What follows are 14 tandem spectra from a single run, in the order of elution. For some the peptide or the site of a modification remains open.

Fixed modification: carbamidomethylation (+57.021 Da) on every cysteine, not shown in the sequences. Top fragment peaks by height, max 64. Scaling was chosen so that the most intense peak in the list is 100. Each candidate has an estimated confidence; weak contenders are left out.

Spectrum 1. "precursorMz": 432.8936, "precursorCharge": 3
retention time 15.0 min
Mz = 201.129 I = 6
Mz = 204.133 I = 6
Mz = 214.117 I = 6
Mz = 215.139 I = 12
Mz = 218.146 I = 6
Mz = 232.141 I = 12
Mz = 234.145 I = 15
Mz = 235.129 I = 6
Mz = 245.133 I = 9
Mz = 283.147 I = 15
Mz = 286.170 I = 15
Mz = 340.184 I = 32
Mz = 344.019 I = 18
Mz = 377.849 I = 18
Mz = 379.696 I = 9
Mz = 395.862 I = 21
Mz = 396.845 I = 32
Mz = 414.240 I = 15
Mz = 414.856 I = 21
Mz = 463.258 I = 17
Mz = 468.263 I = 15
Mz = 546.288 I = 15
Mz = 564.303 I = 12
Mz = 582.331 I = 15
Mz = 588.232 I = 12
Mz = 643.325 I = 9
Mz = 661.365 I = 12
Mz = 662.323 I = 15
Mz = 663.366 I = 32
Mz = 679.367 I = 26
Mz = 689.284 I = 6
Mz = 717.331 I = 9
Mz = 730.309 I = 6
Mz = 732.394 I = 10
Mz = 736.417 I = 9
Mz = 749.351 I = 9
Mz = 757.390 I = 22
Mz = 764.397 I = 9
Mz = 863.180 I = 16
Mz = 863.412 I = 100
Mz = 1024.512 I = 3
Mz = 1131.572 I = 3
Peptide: unknown

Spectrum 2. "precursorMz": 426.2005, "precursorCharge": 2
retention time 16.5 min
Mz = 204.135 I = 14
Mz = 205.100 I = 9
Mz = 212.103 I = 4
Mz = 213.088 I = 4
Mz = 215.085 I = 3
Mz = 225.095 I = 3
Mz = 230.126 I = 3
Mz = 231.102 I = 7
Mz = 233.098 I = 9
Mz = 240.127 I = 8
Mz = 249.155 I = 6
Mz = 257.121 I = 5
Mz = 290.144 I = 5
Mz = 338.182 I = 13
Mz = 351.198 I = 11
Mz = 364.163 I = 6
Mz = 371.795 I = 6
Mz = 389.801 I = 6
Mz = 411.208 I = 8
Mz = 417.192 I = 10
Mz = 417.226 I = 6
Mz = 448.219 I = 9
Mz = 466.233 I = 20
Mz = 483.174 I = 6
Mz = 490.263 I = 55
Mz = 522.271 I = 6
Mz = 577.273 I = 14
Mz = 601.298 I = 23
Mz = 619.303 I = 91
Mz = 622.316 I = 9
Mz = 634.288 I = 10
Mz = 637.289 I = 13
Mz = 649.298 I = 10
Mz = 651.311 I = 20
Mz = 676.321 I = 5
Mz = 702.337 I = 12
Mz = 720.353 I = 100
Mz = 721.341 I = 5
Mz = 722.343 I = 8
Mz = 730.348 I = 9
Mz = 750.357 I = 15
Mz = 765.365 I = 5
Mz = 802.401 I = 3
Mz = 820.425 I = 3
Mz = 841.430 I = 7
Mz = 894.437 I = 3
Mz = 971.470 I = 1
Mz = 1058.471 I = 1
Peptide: MTETVDR (0.70)
Assignments:
- y6, 720.353
- y5, 619.303
- y4, 490.263
- y5-H2O, 601.298
- y6-H2O, 702.337
- precursor-H2O^2, 417.192
- a2, 205.100
- b2, 233.098
- y2, 290.144
- b2-H2O, 215.085

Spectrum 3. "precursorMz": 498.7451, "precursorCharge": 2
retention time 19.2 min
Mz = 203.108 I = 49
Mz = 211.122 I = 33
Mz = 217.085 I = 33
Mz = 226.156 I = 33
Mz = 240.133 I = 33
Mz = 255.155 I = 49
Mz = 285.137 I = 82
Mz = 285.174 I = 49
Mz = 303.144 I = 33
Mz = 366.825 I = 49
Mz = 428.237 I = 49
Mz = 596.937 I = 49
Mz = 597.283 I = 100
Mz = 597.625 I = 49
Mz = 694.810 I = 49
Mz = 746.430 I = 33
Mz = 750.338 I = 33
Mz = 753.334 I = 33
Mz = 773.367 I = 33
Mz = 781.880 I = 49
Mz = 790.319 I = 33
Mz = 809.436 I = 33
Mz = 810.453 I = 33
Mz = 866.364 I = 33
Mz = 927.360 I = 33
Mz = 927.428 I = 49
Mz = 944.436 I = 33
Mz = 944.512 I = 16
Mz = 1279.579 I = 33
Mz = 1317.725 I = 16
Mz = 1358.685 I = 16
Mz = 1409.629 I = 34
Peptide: none found

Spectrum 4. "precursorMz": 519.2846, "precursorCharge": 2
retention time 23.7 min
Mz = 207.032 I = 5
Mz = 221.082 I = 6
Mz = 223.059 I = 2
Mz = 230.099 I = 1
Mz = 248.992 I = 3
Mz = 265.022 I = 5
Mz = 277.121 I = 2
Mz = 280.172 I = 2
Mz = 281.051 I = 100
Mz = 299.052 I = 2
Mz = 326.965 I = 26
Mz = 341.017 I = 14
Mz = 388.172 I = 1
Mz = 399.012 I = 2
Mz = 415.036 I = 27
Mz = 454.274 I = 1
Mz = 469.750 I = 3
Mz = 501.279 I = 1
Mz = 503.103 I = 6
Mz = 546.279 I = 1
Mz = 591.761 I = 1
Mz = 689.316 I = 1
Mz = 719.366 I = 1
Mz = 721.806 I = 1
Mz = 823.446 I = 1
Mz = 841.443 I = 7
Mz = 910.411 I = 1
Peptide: no reliable match

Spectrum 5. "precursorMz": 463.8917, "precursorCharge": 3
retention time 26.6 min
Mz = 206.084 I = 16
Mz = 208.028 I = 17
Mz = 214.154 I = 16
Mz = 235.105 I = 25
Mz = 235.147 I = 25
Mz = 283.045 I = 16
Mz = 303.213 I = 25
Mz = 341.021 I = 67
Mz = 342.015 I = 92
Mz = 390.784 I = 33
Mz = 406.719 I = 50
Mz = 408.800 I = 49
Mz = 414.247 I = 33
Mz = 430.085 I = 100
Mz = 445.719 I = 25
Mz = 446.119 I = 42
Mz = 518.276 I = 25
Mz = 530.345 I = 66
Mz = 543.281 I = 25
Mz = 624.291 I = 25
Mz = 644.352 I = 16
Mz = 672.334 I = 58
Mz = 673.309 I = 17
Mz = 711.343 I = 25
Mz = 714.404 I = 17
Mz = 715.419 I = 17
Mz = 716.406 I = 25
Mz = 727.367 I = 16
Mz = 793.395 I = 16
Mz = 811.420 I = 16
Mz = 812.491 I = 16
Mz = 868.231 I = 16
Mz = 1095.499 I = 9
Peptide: not identified

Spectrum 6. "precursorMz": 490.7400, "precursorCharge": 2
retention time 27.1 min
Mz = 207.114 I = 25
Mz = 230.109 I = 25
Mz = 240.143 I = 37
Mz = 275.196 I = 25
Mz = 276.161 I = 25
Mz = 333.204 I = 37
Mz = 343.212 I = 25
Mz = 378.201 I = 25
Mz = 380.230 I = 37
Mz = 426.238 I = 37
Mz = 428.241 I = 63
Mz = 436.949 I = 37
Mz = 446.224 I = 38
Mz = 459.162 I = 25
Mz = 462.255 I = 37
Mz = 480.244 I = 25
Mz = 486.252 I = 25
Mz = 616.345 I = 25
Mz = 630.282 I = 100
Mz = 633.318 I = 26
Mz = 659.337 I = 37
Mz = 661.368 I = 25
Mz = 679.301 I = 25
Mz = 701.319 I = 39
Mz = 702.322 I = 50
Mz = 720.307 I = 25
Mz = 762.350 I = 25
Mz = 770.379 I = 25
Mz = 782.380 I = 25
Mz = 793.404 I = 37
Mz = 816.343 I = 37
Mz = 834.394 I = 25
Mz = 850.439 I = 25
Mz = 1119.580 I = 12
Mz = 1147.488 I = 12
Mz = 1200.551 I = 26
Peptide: unassigned

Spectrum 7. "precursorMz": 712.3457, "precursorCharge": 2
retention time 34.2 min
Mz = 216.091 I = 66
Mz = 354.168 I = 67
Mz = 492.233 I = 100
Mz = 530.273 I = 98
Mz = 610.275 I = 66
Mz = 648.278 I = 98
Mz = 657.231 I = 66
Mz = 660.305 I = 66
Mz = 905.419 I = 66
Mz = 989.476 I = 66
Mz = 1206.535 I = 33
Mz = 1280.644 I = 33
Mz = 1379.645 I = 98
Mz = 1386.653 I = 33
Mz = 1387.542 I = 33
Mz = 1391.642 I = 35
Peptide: not identified

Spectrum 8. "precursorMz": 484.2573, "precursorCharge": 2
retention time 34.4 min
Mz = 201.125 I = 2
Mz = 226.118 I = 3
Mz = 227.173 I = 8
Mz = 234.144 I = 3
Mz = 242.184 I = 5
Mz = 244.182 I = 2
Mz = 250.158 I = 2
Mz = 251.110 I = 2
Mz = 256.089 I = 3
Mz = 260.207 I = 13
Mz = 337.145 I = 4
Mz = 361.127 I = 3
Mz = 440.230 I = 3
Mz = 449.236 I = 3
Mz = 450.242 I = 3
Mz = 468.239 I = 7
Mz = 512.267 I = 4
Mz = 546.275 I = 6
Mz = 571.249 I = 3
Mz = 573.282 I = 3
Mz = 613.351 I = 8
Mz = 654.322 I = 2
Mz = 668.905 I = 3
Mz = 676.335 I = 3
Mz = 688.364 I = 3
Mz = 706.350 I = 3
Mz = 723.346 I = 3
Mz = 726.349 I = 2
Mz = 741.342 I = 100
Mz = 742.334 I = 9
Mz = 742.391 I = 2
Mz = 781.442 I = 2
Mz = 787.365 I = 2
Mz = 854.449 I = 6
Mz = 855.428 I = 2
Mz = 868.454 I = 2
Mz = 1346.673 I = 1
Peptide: LISGESFSK (0.45)
Assignments:
- y7, 741.342
- b2, 227.173
- y4, 468.239
- y2, 234.144
- y4-H2O, 450.242
- y6, 654.322

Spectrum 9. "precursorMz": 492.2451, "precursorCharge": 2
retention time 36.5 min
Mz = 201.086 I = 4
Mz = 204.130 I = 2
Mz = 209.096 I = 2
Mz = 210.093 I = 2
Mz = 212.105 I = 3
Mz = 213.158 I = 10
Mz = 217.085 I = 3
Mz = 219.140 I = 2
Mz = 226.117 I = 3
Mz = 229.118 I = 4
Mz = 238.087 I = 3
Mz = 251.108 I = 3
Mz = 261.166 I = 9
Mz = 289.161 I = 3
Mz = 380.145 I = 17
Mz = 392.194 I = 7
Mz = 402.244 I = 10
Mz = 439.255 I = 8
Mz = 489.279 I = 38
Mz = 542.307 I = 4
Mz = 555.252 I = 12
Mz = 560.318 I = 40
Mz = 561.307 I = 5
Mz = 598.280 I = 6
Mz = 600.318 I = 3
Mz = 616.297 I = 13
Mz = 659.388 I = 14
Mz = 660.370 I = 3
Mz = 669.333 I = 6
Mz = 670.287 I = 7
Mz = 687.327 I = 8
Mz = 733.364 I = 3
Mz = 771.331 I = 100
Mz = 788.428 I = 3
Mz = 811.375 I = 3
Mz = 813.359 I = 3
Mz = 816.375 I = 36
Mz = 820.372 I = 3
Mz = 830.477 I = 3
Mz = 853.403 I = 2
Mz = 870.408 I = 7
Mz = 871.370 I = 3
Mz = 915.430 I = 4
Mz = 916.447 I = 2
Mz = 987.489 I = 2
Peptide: LVTDYMNK (0.85)
Assignments:
- y6, 771.331
- internal TDY, 380.145
- y4, 555.252
- b2, 213.158
- y3, 392.194
- y7, 870.408
- y5, 670.287

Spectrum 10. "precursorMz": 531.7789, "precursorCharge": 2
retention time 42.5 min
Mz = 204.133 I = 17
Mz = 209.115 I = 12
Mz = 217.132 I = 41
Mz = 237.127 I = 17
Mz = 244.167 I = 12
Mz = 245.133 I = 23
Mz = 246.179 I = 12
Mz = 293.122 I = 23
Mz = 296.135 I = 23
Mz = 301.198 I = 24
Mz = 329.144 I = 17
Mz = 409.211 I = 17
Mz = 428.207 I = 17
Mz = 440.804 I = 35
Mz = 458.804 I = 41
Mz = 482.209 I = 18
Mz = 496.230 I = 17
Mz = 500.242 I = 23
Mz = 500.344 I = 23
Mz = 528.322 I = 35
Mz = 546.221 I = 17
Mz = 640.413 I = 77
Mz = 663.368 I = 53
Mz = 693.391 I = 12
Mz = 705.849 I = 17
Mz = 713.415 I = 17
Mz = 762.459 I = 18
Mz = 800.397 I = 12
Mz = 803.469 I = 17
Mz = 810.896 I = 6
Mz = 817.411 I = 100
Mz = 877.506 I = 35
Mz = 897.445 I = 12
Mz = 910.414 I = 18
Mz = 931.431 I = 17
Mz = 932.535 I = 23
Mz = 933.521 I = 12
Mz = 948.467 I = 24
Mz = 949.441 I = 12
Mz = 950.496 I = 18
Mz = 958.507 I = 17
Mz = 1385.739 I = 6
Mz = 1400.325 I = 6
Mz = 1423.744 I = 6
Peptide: unidentified

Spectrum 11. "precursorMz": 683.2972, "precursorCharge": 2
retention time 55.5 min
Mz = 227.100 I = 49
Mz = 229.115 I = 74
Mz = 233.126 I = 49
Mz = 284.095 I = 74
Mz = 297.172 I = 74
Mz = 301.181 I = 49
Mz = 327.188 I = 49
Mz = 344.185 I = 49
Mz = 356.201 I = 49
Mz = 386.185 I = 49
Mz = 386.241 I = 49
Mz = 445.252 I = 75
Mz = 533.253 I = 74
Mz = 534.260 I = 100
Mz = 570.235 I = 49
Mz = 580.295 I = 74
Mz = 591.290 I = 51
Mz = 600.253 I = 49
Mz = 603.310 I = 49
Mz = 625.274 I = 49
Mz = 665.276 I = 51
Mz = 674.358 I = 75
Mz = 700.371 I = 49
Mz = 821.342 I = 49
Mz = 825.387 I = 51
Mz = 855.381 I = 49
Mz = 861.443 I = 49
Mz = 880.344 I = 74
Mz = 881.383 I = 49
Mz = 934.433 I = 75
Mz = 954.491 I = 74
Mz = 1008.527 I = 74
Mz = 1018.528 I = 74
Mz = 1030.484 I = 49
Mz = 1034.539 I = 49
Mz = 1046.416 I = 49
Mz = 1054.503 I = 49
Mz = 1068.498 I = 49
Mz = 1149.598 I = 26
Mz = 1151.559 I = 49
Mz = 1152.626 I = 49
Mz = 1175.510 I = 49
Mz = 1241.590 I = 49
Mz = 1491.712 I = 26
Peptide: none found

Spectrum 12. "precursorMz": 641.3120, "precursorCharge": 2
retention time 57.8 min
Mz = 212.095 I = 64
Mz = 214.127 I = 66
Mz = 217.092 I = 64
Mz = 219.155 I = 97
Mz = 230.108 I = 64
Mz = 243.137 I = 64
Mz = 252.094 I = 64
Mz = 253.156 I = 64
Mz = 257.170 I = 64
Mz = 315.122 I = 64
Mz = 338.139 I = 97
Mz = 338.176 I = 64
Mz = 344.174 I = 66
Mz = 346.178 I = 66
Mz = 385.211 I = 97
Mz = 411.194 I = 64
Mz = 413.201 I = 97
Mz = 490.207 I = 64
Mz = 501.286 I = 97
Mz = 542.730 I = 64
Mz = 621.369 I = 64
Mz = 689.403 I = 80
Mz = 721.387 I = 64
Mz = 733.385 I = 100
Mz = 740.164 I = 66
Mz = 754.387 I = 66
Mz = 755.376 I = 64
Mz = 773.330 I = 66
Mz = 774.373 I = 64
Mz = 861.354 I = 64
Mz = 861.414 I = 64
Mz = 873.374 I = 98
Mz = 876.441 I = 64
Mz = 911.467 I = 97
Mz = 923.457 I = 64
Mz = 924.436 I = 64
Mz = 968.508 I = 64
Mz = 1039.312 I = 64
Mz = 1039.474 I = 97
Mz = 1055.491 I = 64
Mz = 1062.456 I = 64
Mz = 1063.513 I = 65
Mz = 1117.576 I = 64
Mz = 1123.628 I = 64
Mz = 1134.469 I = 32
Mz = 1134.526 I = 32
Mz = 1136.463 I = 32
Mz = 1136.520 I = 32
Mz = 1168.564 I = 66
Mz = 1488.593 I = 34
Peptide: no peptide assigned

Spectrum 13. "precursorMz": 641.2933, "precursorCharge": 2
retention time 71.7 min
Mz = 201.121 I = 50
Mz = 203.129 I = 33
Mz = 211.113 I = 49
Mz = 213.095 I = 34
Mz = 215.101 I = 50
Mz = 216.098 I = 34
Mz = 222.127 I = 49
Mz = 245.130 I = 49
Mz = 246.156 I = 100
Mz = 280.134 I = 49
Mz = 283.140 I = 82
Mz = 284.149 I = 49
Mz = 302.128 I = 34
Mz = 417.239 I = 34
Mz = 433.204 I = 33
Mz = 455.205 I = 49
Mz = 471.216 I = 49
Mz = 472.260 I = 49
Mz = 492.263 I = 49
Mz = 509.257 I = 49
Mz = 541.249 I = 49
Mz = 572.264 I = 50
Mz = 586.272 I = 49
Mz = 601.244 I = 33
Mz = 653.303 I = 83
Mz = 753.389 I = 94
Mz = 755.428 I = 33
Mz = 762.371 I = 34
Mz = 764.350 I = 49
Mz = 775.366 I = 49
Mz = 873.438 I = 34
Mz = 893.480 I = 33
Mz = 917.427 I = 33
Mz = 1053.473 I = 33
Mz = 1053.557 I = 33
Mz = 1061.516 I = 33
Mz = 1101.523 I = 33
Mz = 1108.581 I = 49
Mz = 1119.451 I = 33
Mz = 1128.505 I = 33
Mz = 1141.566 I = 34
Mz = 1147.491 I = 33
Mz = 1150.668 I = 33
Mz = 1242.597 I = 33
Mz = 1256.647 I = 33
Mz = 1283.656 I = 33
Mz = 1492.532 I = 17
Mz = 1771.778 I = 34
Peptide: unknown

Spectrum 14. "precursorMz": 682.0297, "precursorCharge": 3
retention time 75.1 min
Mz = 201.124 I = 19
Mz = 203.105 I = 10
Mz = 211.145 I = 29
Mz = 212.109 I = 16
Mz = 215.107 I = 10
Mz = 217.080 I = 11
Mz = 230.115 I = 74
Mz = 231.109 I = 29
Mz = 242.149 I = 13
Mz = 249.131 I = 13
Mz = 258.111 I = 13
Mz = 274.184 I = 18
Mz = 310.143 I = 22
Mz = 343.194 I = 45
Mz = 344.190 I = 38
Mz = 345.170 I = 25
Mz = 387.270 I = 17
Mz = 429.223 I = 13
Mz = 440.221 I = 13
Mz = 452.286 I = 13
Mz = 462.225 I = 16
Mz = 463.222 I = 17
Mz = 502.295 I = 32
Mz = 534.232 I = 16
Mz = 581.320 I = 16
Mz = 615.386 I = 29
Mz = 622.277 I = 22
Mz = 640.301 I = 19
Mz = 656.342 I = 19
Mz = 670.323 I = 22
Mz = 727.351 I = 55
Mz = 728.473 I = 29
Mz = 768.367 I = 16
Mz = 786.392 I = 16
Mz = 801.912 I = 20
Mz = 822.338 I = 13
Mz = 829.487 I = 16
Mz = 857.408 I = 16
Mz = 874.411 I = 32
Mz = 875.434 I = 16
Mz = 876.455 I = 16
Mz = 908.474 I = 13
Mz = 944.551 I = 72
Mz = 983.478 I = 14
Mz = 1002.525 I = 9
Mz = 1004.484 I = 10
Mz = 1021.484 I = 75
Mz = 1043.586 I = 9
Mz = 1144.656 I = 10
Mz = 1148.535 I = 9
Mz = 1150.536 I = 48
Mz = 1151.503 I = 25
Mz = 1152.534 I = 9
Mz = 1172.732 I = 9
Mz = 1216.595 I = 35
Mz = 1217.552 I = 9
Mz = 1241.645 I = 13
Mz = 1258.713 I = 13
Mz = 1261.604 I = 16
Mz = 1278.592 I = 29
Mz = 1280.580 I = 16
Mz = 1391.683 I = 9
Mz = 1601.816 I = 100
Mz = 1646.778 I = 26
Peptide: TEITQNVNTVDTLLDLVR (0.90)
Assignments:
- y8, 944.551
- y4, 502.295
- y6, 728.473
- y5, 615.386
- y2, 274.184
- y3, 387.270
- b7, 786.392
- b9-H2O, 983.478
- y11, 1258.713
- a2, 203.105
- y10, 1144.656

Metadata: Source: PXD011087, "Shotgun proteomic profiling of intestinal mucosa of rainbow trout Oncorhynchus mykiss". The sample under study is from Oncorhynchus mykiss. Conditions of this sample: material: posterior intestinal mucosa; treatment: Yersinia ruckeri biotype 2 (A7959-11) bath exposure; time: 3 days post exposure; extract: FASP tryptic digest. The sample was digested using trypsin. These spectra were measured on TripleTOF 5600.